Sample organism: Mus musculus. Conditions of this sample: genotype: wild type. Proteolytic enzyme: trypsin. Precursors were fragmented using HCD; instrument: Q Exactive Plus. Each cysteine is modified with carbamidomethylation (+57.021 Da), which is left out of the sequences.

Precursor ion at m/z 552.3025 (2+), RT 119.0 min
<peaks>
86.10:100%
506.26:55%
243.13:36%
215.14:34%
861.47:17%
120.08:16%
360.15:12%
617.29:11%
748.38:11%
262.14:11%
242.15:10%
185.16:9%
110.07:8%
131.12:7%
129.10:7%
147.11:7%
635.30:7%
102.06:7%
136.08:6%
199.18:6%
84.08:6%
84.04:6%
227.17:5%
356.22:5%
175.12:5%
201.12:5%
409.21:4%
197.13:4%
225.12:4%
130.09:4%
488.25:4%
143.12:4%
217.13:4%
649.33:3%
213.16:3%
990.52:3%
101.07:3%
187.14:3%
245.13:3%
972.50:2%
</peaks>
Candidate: LQ[+0.9840]LLEPFDK (firm)
Mods: deamidation on Q2
Calculated monoisotopic mass: 1102.5910 Da
Mass error: -0.5 ppm
Taxon: Mus musculus
Observed mass: 1102.590 Da
Stretches of unproven order: none
Identified fragments: 147.11 = y1, 262.14 = y2, 409.21 = y3, 506.26 = y4, 635.30 = y5, 748.38 = y6, 861.47 = y7, 990.52 = y8, 243.13 = b2, 356.22 = b3, 129.10 = y1-H2O, 130.09 = y1-NH3, 488.25 = y4-H2O, 617.29 = y5-H2O, 972.50 = y8-H2O, 225.12 = b2-H2O, 215.14 = a2, 199.18 = internal LL-CO, 217.13 = internal PF-CO, 227.17 = internal LL, 245.13 = internal PF, 360.15 = internal PFD, 84.04 = E-H2O immonium, 84.08 = K-NH3 immonium, 86.10 = L/I immonium, 102.06 = E immonium, 120.08 = F immonium